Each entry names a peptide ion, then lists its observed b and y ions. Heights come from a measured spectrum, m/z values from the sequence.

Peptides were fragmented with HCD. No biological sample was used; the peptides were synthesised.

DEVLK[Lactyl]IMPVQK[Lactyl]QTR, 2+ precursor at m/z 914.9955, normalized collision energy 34
175.119|13 <y1>;245.077|35 <b2>;276.167|3 <y2>
344.145|35 <b3>;404.225|2 <y3>;457.229|16 <b4>
464.764|2 <y7^2>;604.341|4 <y4>;613.328|2 <b10^2>
657.345|16 <b5>;732.400|5 <y5>;770.429|4 <b6>
831.468|2 <y6>;928.521|100 <y7>;1059.562|80 <y8>
1172.646|67 <y9>;1372.762|24 <y10>;1485.846|6 <y11>

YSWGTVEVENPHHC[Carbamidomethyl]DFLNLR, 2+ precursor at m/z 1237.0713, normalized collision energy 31
175.119|100 <y1>;251.103|3 <b2>;288.203|8 <y2>
402.246|6 <y3>;494.203|2 <b4>;515.330|7 <y4>
654.817|10 <y10^2>;662.398|31 <y5>;694.320|1 <b6>
700.318|26 <b12^2>;777.425|2 <y6>;823.362|1 <b7>
825.894|3 <y13^2>;922.430|10 <b8>;937.456|13 <y7>
990.473|13 <y16^2>;1018.984|3 <y17^2>;1051.473|1 <b9>
1074.515|40 <y8>;1112.024|3 <y18^2>;1150.016|4 <b19^2>
1165.516|3 <b10>;1211.574|15 <y9>;1308.627|53 <y10>
1399.628|10 <b12>;1422.670|6 <y11>;1551.712|12 <y12>
1779.823|3 <y14>;1811.744|7 <b15>;1878.892|1 <y15>

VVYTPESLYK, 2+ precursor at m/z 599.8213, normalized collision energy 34
147.113|11 <y1>;199.144|54 <b2>;310.176|18 <y2>
362.207|5 <b3>;368.697|19 <y6^2>;423.260|9 <y3>
463.255|4 <b4>;510.292|26 <y4>;639.335|6 <y5>
736.388|100 <y6>;837.435|37 <y7>;1000.499|90 <y8>
1099.567|5 <y9>

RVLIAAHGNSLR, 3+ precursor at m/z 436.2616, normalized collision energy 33
175.119|20 <y1>;256.177|2 <b2>;288.203|3 <y2>
342.183|42 <y6^2>;369.261|14 <b3>;375.235|6 <y3>
377.701|4 <y7^2>;381.243|5 <b7^2>;409.753|6 <b8^2>
413.220|2 <y8^2>;466.775|5 <b9^2>;482.345|22 <b4>
489.278|14 <y4>;510.291|6 <b10^2>;546.299|100 <y5>
553.382|36 <b5>;624.419|67 <b6>;683.358|23 <y6>
754.395|7 <y7>;825.433|6 <y8>;938.517|2 <y9>

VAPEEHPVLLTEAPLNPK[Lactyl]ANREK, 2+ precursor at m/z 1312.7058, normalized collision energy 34
171.113|2 <b2>;397.208|3 <b4>;432.257|5 <y3>
526.251|12 <b5>;546.299|6 <y4>;617.337|6 <y5>
663.310|83 <b6>;760.362|11 <b7>;817.453|4 <y6>
859.431|22 <b8>;914.505|44 <y7>;972.515|26 <b9>
981.555|17 <y17^2>;1028.548|9 <y8>;1050.084|19 <y18^2>
1085.599|21 <b10>;1114.605|8 <y19^2>;1141.632|3 <y9>
1186.647|4 <b11>;1227.653|44 <y21^2>;1238.685|74 <y10>
1263.172|10 <y22^2>;1309.722|48 <y11>;1315.689|12 <b12>
1386.726|16 <b13>;1438.765|28 <y12>;1539.812|61 <y13>
1596.863|2 <b15>;1652.897|42 <y14>;1710.906|7 <b16>
1765.981|32 <y15>;1865.049|9 <y16>;1962.102|100 <y17>

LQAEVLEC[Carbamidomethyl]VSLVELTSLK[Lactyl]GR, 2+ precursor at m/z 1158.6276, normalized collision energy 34
175.119|12 <y1>;232.140|18 <y2>;242.150|57 <b2>
313.187|26 <b3>;432.257|19 <y3>;442.230|26 <b4>
541.298|21 <b5>;545.341|10 <y4>;632.373|23 <y5>
654.382|7 <b6>;733.420|27 <y6>;783.425|5 <b7>
846.504|31 <y7>;975.547|56 <y8>;1074.615|58 <y9>
1187.699|30 <y10>;1274.731|100 <y11>;1373.800|40 <y12>

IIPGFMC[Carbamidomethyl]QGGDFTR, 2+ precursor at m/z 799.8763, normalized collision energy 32
175.119|53 <y1>;227.175|13 <b2>;276.167|12 <y2>
324.228|2 <b3>;381.250|1 <b4>;423.235|30 <y3>
470.701|16 <y8^2>;538.262|8 <y4>;595.283|16 <y5>
609.755|1 <y10^2>;638.266|4 <y11^2>;652.305|20 <y6>
686.792|100 <y12^2>;743.334|19 <y13^2>;780.363|18 <y7>
940.394|48 <y8>;947.448|1 <b8>;1071.435|25 <y9>
1218.503|1 <y10>;1275.525|16 <y11>;1372.577|45 <y12>

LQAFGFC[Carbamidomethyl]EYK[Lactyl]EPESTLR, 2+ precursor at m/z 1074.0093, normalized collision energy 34
175.119|35 <y1>;242.150|65 <b2>;288.203|9 <y2>
313.187|34 <b3>;476.283|30 <y4>;702.378|100 <y6>
831.421|39 <y7>;1031.537|31 <y8>;1194.600|35 <y9>
1323.643|31 <y10>;1687.763|18 <y13>

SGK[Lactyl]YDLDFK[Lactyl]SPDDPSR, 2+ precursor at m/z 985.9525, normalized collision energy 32
145.061|2 <b2>;175.119|8 <y1>;262.151|1 <y2>
345.177|83 <b3>;359.204|100 <y3>;474.231|18 <y4>
508.240|7 <b4>;589.258|3 <y5>;623.267|9 <b5>
674.823|1 <y11^2>;686.310|43 <y6>;736.351|3 <b6>
749.341|1 <b12^2>;773.342|54 <y7>;851.378|4 <b7>
942.437|1 <y15^2>;973.458|18 <y8>;998.447|2 <b8>
1120.527|28 <y9>;1198.563|1 <b9>;1235.554|27 <y10>
1285.595|1 <b10>;1348.638|9 <y11>;1463.665|19 <y12>
1626.728|11 <y13>;1826.844|1 <y14>

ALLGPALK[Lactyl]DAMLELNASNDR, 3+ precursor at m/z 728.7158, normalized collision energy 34
175.119|23 <y1>;185.128|100 <b2>;290.146|3 <y2>
298.213|5 <b3>;355.234|5 <b4>;404.189|9 <y3>
452.287|3 <b5>;491.221|27 <y4>;511.798|5 <b10^2>
523.324|6 <b6>;562.258|27 <y5>;636.408|6 <b7>
676.301|67 <y6>;789.385|41 <y7>;836.524|4 <b8>
918.428|39 <y8>;951.551|9 <b9>;1022.588|17 <b10>
1031.512|23 <y9>;1153.629|11 <b11>;1162.552|8 <y10>
1233.589|6 <y11>;1348.616|9 <y12>

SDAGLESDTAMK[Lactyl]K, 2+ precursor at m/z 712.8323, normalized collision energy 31
147.113|38 <y1>;203.066|99 <b2>;274.103|31 <b3>
331.125|68 <b4>;347.229|60 <y2>;444.209|43 <b5>
478.269|29 <y3>;549.307|15 <y4>;573.251|7 <b6>
576.284|6 <y10^2>;611.803|9 <y11^2>;650.354|36 <y5>
660.284|1 <b7>;765.381|17 <y6>;852.413|83 <y7>
947.395|1 <b10>;981.456|100 <y8>;1094.540|15 <y9>
1151.561|37 <y10>;1222.598|8 <y11>

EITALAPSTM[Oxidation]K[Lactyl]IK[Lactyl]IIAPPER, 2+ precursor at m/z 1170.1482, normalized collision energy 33
175.119|12 <y1>;243.134|12 <b2>;344.182|10 <b3>
401.214|6 <y3>;415.219|27 <b4>;498.267|100 <y4>
528.303|8 <b5>;569.304|51 <y5>;599.340|3 <b6>
682.388|28 <y6>;795.472|19 <y7>;870.982|4 <y14^2>
995.588|32 <y8>;1108.672|18 <y9>;1308.789|11 <y10>
1455.824|2 <y11>;1643.904|2 <y13>;1740.956|25 <y14>
1811.994|6 <y15>